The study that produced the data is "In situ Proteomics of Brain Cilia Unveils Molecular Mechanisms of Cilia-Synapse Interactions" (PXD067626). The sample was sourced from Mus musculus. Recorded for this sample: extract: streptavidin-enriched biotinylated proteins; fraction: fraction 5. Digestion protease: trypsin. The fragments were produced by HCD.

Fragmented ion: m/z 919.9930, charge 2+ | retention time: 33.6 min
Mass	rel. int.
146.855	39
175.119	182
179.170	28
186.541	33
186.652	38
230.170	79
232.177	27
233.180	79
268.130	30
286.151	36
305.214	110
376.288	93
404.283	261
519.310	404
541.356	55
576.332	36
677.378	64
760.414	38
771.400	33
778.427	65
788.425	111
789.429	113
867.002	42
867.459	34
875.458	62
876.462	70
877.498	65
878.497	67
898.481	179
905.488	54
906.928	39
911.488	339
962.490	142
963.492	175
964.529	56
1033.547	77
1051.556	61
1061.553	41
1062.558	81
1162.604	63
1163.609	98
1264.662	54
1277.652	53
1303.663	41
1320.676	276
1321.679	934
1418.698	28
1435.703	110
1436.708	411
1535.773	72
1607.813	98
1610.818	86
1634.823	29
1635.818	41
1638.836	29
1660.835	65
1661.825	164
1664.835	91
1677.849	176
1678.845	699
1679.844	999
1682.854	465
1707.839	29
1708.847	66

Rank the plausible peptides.
(tmtpro)-VN(deam)GTTVSSPSTSLQR (0.99)

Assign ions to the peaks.
175.119 [y1]; 286.151 [y2-NH3]; 305.214 [intact tag]; 376.288 [a1]; 404.283 [b1]; 519.310 [b2]; 576.332 [b3]; 677.378 [b4]; 760.414 [b5-H2O]; 771.400 [y7-NH3]; 778.427 [b5]; 788.425 [y7]; 789.429 [y7 13C]; 875.458 [y8]; 877.498 [b6]; 878.497 [b6 13C]; 962.490 [y9]; 964.529 [b7]; 1033.547 [b8-H2O]; 1051.556 [b8]; 1061.553 [y10]; 1162.604 [y11]; 1320.676 [y13]; 1435.703 [y14]